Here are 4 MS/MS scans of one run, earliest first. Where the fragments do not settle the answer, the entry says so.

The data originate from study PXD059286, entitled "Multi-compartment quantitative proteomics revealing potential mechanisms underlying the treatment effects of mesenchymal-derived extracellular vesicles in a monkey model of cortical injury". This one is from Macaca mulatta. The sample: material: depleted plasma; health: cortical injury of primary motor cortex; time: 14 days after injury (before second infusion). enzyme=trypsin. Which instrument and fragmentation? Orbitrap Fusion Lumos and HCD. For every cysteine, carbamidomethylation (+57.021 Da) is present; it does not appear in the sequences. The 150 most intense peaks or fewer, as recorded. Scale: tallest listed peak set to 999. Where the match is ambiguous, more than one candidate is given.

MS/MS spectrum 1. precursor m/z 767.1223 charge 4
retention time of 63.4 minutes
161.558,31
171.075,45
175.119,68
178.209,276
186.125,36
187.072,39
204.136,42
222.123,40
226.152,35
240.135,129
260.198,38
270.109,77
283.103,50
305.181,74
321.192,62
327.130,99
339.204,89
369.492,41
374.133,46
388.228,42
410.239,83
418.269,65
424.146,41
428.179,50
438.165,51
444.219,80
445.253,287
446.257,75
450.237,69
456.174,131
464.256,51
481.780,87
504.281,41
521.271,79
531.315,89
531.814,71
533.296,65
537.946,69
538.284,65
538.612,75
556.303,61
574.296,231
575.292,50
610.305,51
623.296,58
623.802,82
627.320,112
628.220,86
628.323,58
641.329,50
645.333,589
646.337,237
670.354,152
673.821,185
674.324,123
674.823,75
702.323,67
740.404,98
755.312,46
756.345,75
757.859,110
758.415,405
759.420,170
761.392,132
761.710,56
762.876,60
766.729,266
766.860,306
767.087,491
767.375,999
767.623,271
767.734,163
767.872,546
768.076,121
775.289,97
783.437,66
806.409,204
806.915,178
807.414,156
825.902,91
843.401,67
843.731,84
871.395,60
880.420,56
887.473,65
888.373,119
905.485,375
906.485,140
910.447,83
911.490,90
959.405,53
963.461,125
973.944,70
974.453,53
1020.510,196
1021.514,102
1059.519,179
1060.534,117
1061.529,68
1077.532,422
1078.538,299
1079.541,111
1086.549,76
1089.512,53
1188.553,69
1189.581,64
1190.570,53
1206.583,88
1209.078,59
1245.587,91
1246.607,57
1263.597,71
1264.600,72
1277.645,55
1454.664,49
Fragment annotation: y_2 +GK 204.136, y_3 +T 305.181, y_4 +I 418.269, y_5 +D 533.296, y_6 +H 670.354, y_7 +I 783.437, y_8 +Q 911.490, y_10^2 +TV 556.303, y_14^2 806.409, y_14^3 537.946, y_21^2 1264.600, y_21^3 843.401, b_2 +[Gln->pyro-Glu]-QK 240.135, b_3 +V 339.204, b_4 +A 410.239, b_12 1454.664, y_2-18 186.125, b_2-18 222.123, b_3-18 321.192, b_5-17 521.271, b_9-17 1020.510, b_20-18^2 1189.581, precursor-17^4 762.876, y_14^3 isotope 538.284, y_14^2 isotope 806.915, y_14^2 2nd isotope 807.414, y_21^3 isotope 843.731, b_9-17 isotope 1021.514
Plausible peptides: {"[Gln->pyro-Glu]-QKVAQLEEQCQEPCKDTVQIHDITGK": 0.99}

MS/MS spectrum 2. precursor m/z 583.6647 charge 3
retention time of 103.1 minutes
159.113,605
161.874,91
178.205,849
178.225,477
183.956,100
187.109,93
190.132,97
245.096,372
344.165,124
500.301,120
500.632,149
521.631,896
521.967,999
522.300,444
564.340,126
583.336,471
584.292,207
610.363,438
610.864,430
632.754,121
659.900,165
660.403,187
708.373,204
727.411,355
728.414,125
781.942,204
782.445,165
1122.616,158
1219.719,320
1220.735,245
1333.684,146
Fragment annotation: y_5 727.411, y_10 1219.719, y_10^2 610.363, y_11^2 +V 659.900, y_13^2 +PM[Oxidation] 781.942, y_13^3 521.631, b_2 +SV 187.109, a_2 159.113, VPM[Oxidation] internal 344.165, y_13^3 isotope 521.967, y_13^3 2nd isotope 522.300, y_10^2 isotope 610.864, y_11^2 isotope 660.403, y_5 isotope 728.414, y_13^2 isotope 782.445
Plausible peptides: {"SVPM[Oxidation]VPPGIKYLYLR": 0.90}

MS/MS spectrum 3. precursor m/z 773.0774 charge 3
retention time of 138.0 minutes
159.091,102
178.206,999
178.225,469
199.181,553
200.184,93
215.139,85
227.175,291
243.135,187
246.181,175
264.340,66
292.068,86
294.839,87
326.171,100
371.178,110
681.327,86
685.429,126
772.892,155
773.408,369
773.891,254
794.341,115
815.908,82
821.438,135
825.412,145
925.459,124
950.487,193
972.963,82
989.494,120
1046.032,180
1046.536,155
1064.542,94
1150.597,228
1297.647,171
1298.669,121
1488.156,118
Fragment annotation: y_2 +VK 246.181, y_8 821.438, y_9 +E 950.487, y_11 +SI 1150.597, y_12 +F 1297.647, y_18^2 989.494, y_19^2 +L 1046.032, b_2 +LI 227.175, y_15-18^2 815.908, a_2 199.181, a_2 isotope 200.184, y_19^2 isotope 1046.536
Plausible peptides: {"LILESLTSYFSIESSTKGDVK": 0.90}

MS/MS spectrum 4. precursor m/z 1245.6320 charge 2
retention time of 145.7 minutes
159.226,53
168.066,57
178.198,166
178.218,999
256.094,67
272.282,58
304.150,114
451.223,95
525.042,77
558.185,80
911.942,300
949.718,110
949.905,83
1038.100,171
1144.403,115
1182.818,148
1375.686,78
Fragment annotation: y_3 +PST 304.150, y_4 +F 451.223, b_13 1375.686
Plausible peptides: {"KGNIYQGLEADSVFSGFLIFPST": 0.60}